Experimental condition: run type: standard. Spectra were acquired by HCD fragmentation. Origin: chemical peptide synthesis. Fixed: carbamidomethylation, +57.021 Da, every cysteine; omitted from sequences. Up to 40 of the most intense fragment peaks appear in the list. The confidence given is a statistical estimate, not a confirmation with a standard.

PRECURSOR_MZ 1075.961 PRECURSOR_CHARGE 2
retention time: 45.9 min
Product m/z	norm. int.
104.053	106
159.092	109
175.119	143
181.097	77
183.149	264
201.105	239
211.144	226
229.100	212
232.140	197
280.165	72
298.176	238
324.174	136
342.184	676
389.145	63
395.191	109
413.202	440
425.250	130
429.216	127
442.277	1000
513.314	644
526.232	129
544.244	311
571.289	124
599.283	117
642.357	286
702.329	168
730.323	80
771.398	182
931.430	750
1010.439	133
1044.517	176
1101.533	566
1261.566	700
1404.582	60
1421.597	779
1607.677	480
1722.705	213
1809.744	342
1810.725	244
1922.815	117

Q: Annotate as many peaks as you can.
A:
mz,ion
175.119,y1
232.140,y2
442.277,y4
513.314,y5
642.357,y6
771.398,y7
931.430,y8
1044.517,y9
1101.533,y10
1261.566,y11
1421.597,y12
1607.677,y13
1722.705,y14
1809.744,y15
1922.815,y16
1010.439,y17^2
229.100,b2
342.184,b3
429.216,b4
544.244,b5
730.323,b6
425.250,y4-NH3
1404.582,y12-NH3
324.174,b3-H2O
526.232,b5-H2O
201.105,a2
702.329,a6
183.149,int. PL-CO
211.144,int. PL
280.165,int. PLS-H2O
298.176,int. PLS
389.145,int. SDW
413.202,int. PLSD
599.283,int. PLSDW
104.053,immonium M
159.092,immonium W

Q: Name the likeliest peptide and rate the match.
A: MPLSDWCCGICEEAPLGR (confidence 0.99)